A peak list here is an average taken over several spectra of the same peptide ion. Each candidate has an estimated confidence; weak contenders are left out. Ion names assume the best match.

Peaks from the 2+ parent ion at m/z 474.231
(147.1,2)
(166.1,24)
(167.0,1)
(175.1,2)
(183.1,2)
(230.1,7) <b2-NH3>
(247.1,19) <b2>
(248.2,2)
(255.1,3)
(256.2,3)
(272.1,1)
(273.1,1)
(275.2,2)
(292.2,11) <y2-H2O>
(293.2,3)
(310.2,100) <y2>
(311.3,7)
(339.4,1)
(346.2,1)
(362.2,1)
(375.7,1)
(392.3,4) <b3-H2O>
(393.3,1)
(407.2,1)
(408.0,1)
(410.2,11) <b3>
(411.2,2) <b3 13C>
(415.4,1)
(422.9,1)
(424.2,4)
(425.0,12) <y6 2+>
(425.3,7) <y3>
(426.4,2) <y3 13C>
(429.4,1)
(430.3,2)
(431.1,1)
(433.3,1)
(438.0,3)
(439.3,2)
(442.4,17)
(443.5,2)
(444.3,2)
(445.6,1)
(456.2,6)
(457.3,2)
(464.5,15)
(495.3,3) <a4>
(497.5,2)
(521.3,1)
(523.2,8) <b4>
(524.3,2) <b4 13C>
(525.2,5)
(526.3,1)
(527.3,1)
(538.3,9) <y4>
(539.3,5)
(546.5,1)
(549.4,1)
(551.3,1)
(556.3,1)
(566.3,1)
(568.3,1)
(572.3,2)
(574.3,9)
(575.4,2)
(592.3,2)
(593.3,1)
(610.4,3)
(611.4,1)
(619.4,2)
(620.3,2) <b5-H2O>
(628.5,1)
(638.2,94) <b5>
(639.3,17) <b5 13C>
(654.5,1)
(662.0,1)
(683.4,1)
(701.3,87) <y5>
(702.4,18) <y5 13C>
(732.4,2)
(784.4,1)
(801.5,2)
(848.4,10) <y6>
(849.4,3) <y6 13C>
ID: VM[+15.9949]YIDYK (0.99)
Mods: oxidation on M2 | Explained intensity: 71% | Cleavages seen: 5 of 6

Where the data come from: This sample is of Schizosaccharomyces pombe origin. Fragmented using CID. The fragment scans are low resolution (about ±0.5 m/z).